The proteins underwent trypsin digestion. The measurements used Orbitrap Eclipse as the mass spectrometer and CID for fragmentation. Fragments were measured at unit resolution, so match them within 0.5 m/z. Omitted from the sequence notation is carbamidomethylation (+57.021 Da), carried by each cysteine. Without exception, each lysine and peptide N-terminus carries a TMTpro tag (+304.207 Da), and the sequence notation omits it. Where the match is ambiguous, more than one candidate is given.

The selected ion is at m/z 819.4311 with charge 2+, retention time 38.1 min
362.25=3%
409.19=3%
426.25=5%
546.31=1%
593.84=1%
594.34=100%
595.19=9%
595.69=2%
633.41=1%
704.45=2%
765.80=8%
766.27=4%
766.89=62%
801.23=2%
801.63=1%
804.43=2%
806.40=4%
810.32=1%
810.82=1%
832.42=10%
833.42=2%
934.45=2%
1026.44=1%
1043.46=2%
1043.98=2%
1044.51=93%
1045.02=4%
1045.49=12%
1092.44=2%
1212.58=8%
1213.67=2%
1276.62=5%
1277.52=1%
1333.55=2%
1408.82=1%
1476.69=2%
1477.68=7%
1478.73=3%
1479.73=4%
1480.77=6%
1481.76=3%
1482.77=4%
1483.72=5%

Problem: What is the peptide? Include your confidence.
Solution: GPSSAQPDPAPPGR
P(correct): 99%

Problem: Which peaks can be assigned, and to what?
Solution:
b1	362.25
y4-17	409.19
y4	426.25
b3	546.31
y6	594.34
y6 isotope	595.19
b5	704.45
y8	806.40
b6	832.42
b6 isotope	833.42
y9	934.45
b8	1044.51
b10	1212.58
b10 isotope	1213.67
y13	1276.62
y13 isotope	1277.52

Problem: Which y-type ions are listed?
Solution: y4, y6, y8, y9 and y13.

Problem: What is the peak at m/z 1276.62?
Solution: The signal at m/z 1276.62 corresponds to y13, namely the last 13 residues (PSSAQPDPAPPGR), charge 1+.

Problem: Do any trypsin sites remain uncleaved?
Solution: Missed cleavages: none.

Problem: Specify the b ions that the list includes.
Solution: b1, b3, b5, b6, b8 and b10.